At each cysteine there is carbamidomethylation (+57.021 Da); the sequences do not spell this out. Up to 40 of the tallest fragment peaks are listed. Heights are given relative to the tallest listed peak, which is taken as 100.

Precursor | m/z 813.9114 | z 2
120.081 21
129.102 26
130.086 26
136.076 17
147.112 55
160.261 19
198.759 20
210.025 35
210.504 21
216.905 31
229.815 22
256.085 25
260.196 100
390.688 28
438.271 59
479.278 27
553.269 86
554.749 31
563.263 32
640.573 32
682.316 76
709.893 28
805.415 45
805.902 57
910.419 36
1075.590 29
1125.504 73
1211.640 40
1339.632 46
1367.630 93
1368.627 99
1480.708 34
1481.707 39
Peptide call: RPSPDEPMTNLELK (fairly high, 90%)
Modifications: none
Formula: C69H115N19O24S
Mass error: -0.0 ppm
Intensity explained: 61%
Cleavages seen: 6 of 13
Protein match: Cysteine and histidine-rich domain-containing protein 1 (CHORDC1, Q9UHD1)
Measured neutral mass: 1625.808 Da
What each peak is:
260.196	y2
1368.627	b12 isotope
1367.630	b12
553.269	b5
682.316	b6
1125.504	b10
147.112	y1
1339.632	a12
1481.707	b13 isotope
910.419	b8
1480.708	b13
563.263	b10^2
554.749	b10-NH3^2
129.102	y1-H2O
130.086	y1-NH3

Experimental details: Taxonomy: Homo sapiens. The sample: strain: HEK293T; material: cells; genotype: 3x-FLAG empty vector; treatment: anti-FLAG pull-down; extract: anti-FLAG immunoprecipitation. The digestion used trypsin. Acquisition: HCD on Orbitrap Fusion.